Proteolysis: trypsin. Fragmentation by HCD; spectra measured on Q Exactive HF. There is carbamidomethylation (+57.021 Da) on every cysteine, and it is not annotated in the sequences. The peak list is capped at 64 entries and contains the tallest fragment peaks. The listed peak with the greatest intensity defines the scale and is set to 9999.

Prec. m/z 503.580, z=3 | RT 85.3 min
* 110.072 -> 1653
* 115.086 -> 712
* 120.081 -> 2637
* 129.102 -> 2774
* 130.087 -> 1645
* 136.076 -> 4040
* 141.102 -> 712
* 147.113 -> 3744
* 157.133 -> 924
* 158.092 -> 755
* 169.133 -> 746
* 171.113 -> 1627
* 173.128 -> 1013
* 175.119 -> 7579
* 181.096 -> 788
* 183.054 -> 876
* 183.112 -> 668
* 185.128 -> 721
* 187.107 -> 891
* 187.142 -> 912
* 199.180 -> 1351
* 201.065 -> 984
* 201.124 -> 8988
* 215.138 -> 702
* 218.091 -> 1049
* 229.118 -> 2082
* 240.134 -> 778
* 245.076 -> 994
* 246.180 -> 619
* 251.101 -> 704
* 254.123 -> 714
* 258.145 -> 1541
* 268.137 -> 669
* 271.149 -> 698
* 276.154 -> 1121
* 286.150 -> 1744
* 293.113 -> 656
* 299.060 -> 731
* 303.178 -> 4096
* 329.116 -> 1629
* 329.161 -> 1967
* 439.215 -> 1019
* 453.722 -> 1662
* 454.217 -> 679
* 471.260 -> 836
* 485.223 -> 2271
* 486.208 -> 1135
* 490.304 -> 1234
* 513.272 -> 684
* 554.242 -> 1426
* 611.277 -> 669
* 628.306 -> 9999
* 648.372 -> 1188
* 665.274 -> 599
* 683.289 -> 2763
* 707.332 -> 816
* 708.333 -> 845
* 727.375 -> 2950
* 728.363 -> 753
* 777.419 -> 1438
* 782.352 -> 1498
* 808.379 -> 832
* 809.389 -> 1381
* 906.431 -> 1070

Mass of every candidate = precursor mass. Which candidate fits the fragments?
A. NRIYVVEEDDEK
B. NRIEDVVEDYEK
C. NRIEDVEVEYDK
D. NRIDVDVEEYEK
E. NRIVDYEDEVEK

B

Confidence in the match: 99%
Marked peaks:
147.113 y1
276.154 y2
439.215 y3
554.242 y4
683.289 y5
782.352 y6
271.149 b2
513.272 b4
628.306 b5
727.375 b6
129.102 y1-H2O
130.087 y1-NH3
258.145 y2-H2O
665.274 y5-H2O
254.123 b2-NH3
611.277 b5-NH3
136.076 imm. Y